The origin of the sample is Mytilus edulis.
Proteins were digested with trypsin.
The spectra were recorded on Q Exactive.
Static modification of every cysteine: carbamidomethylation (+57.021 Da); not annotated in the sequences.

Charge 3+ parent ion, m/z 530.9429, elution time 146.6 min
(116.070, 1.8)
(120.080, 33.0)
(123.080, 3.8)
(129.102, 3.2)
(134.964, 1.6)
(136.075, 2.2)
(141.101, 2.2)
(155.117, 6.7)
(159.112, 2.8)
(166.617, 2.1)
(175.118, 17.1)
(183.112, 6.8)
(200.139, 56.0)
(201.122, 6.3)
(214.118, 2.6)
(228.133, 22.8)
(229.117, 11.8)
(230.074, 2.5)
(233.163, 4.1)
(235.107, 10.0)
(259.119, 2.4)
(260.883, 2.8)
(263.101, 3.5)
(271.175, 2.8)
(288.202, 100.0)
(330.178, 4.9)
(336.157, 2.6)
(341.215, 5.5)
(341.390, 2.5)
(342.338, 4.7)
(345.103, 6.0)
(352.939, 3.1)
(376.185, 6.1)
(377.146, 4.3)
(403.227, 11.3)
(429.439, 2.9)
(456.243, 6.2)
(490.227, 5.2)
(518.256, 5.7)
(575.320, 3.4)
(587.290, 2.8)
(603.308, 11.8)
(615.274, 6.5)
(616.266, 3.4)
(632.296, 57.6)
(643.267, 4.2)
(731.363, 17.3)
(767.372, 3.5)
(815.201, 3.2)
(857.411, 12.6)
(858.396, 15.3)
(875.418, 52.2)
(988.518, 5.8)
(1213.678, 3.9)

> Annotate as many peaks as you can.
175.118 is y1, 288.202 is y2, 403.227 is y3, 518.256 is y4, 632.296 is y5, 731.363 is y6, 875.418 is y8, 228.133 is b2, 341.215 is b3, 456.243 is b4, 603.308 is b5, 271.175 is y2-NH3, 615.274 is y5-NH3, 857.411 is y8-H2O, 858.396 is y8-NH3, 200.139 is a2, 575.320 is a5, 201.122 is LD-CO internal, 214.118 is VN internal, 229.117 is LD internal, 230.074 is ND internal, 235.107 is DF-CO internal, 263.101 is DF internal, 345.103 is NDD internal, 376.185 is LDF internal, 120.080 is imm. F

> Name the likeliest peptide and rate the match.
* NILDFIGSVNDDIR: 0.99